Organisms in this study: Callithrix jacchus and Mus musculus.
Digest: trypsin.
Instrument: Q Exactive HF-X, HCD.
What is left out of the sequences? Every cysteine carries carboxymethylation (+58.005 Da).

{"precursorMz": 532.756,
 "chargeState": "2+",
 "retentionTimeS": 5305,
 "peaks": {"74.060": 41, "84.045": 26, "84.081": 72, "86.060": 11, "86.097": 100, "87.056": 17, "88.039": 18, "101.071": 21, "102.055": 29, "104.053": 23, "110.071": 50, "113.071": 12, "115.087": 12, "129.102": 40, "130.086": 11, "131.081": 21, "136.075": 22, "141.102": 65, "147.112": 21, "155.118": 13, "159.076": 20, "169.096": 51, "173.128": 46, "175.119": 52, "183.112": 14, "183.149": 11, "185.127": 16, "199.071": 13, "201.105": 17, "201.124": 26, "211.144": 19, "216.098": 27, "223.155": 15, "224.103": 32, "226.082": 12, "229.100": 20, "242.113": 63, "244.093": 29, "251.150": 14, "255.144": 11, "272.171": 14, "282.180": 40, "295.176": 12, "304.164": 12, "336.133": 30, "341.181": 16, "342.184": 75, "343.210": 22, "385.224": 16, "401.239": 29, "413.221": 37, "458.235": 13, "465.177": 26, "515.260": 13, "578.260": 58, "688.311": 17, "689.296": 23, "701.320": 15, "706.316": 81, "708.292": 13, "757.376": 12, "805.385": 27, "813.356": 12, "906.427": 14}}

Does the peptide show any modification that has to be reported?
No modifications to list.

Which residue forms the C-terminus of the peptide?
R (arginine).

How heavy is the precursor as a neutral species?
Subtract 1.00728 from the m/z and multiply the result by 2: 1063.497 Da.

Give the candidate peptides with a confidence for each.
- GTTVQLECR	confident, 99%

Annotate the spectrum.
y1+ (175.119), y2+ (336.133), y3+ (465.177), y4+ (578.260), y5+ (706.316), y6+ (805.385), y7+ (906.427), b2+ (159.076), y5-H2O+ (688.311), y5-NH3+ (689.296), b3-H2O+ (242.113), b4-H2O+ (341.181), a2+ (131.081), T immonium (74.060), E-H2O immonium (84.045), L/I immonium (86.097), Q immonium (101.071), E immonium (102.055)

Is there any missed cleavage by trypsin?
No missed cleavages.

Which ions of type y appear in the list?
y1, y2, y3, y4, y5, y6 and y7.

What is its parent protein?
Neurofascin (Nfasc, Q810U3, Mus musculus), residues 536 to 544 (not unique: other genes encoding it, 1).

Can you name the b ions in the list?
b2.